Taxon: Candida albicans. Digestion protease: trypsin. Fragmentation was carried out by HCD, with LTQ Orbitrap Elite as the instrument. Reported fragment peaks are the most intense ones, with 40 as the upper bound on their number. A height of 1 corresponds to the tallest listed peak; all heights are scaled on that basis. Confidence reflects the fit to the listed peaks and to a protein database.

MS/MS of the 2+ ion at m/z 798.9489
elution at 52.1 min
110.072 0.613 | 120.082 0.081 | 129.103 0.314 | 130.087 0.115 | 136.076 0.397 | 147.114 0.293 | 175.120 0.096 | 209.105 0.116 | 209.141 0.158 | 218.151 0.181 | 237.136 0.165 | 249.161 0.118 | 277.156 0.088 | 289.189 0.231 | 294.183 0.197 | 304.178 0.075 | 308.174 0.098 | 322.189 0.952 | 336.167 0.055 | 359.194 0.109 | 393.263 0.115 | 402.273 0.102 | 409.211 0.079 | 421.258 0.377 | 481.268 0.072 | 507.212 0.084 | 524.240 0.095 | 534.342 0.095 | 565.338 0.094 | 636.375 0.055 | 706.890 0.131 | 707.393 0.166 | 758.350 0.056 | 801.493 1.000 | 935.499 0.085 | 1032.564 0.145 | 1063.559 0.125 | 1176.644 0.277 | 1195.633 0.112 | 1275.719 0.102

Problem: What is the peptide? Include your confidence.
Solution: IAHVIQNNAAYIAAK
Reliability: firm, 99%

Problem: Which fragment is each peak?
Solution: 110.072 imm(H) | 129.103 y1-H2O | 130.087 y1-NH3 | 136.076 imm(Y) | 147.114 y1 | 209.105 internal AH | 209.141 internal HV-CO | 218.151 y2 | 237.136 internal HV | 249.161 internal YI-CO | 277.156 internal YI | 289.189 y3 | 304.178 b3-H2O | 308.174 internal AHV | 322.189 b3 | 393.263 a4 | 402.273 y4 | 421.258 b4 | 481.268 b9++ | 534.342 b5 | 565.338 y5 | 636.375 y6 | 706.890 y13++ | 707.393 y13++ isotope | 935.499 y9 | 1032.564 b10 | 1063.559 y10 | 1176.644 y11 | 1195.633 b11 | 1275.719 y12

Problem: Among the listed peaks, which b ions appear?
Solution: b3, b4, b5, b9, b10 and b11.

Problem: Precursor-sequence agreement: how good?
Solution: Calculation gives m/z 798.9465, hence an error of +3.0 ppm.

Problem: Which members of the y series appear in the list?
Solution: y1, y2, y3, y4, y5, y6, y9, y10, y11, y12 and y13.

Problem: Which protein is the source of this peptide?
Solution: Mitochondrial thiamine pyrophosphate carrier 1 (CAALFM_C304630WA, Q5ANI2), residues 66 to 80.